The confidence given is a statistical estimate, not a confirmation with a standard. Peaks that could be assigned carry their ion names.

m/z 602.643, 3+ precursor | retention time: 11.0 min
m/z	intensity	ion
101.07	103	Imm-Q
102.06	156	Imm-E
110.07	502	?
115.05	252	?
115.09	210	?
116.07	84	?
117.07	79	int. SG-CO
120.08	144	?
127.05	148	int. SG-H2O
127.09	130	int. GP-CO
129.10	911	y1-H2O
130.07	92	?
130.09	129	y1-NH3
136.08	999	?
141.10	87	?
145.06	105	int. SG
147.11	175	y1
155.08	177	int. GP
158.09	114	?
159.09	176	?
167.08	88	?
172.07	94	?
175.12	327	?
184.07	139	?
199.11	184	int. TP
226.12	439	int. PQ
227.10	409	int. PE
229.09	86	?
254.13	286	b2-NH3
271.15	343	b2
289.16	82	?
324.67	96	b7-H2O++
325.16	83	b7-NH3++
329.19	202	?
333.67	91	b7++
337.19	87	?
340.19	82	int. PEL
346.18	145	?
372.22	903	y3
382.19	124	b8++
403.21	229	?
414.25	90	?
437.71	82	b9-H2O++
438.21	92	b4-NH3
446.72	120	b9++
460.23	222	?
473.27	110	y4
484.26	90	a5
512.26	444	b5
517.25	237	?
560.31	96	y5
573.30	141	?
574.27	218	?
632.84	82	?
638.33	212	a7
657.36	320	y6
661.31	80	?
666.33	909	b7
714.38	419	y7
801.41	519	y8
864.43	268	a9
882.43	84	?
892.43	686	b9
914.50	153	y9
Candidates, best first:
- NRPSGPGPELSGPSTPQK: 99%
Modifications: none
Elemental formula: C76H124N24O27
Calculated mass: 1804.9068 Da
Bonds covered: 12 of 17
Source protein: SWI/SNF-related matrix-associated actin-dependent regulator of chromatin subfamily A member 2 (SMARCA2, P51531)
Protein's organism: Homo sapiens
Measured neutral mass: 1804.907 Da
Residues whose order the peaks leave open: N1-R2, P3-G5, P6-G7, P16-Q17

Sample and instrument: Species of origin: Homo sapiens. Sample conditions: material: peripheral blood mononuclear cells; treatment: inflammatory stimulation plus dexamethasone; extract: nuclear proteins; method: Q Exactive LC-MS/MS. Fragment ions were generated by HCD.